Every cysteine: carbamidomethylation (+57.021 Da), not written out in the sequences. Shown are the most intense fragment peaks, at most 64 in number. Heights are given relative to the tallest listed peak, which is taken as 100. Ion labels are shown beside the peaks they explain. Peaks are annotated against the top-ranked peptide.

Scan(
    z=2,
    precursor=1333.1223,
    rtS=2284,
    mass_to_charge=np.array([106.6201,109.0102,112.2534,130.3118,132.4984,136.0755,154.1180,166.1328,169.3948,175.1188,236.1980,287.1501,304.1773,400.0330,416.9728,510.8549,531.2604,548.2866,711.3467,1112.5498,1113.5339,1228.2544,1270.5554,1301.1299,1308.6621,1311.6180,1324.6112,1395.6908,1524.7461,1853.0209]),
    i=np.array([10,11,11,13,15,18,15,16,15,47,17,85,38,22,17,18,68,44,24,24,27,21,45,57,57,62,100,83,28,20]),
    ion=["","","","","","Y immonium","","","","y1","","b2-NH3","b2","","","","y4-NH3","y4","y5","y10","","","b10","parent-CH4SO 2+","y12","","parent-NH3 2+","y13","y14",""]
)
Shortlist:
* FRPNEGNYYESPVATASAYP(ox)LM(ox)R | tentative, 40%
Precursor neutral mass: 2664.230 Da

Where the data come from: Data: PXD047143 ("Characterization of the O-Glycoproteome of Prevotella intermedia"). Species of origin: Prevotella intermedia ATCC 25611 = DSM 20706. Sample details: strain: ATCC 25611. Proteolysis: trypsin. The measurements were made on Orbitrap Fusion Lumos.